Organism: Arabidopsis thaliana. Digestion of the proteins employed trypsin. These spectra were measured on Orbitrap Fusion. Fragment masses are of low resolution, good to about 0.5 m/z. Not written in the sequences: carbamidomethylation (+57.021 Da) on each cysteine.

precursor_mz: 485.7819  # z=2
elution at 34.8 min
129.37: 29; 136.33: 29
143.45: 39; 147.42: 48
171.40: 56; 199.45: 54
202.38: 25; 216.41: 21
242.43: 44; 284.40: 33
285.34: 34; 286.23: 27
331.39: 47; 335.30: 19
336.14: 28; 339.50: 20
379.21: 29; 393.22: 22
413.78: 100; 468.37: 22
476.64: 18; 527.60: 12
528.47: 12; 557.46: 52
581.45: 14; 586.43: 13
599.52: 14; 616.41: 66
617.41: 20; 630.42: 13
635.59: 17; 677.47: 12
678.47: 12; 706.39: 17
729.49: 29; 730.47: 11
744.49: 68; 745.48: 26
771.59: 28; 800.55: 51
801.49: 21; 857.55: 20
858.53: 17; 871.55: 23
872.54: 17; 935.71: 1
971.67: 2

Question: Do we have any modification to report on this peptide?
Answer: No modifications to list.

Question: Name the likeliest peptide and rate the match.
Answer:
1. VAAIGLDPSK (prob. 0.99)

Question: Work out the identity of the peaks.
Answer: y1-H2O (129.37), a2 (143.45), y1 (147.42), b2 (171.40), b3 (242.43), y3 (331.39), y6-NH3 (599.52), y6 (616.41), y6+i (617.41), y7 (729.49), y7+i (730.47), y8 (800.55), y8+i (801.49), y9 (871.55)